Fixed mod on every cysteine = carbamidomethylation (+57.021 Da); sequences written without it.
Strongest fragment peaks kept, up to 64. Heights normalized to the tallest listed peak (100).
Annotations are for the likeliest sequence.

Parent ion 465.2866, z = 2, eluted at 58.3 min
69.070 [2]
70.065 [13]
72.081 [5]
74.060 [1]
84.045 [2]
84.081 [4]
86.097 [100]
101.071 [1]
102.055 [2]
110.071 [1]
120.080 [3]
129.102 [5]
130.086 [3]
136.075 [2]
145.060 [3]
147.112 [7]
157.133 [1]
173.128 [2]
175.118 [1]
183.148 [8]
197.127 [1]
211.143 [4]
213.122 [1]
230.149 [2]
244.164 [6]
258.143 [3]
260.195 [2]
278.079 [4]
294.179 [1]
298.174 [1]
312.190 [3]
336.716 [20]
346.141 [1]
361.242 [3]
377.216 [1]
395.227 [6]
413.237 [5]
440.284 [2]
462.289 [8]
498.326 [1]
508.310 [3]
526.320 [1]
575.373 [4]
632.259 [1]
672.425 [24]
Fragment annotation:
86.097	Imm-L/I
672.425	y6
336.716	y6(2+)
70.065	Imm-P
462.289	y4
183.148	int IP-CO
147.112	y1
129.102	y1-H2O
413.237	int PITT
84.081	Imm-K-NH3
211.143	int IP
575.373	y5
258.143	b3
145.060	b2
130.086	y1-NH3
312.190	int PIT
361.242	y3
260.195	y2
230.149	a3
526.320	int PITTI
294.179	int PIT-H2O
74.060	Imm-T
Shortlist:
  SGIPITTIK	very strong, 99%
Modifications: none
Molecular formula: C42H76N10O13
Mass error: -0.7 ppm
Matched intensity: 82%
Cleavages seen: 7 of 8
Protein match: Scinderin like a (scinla, A0A671V506)
Residues: 679-687
Taxon: Sparus aurata
Stretches of unproven order: S1-G2

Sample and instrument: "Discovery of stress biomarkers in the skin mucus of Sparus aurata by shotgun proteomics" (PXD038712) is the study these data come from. The sample originates from Sparus aurata. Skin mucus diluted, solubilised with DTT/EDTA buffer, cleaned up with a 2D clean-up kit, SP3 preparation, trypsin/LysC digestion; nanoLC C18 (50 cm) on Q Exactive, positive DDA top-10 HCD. enzyme=trypsin. The peptides were measured on Q Exactive.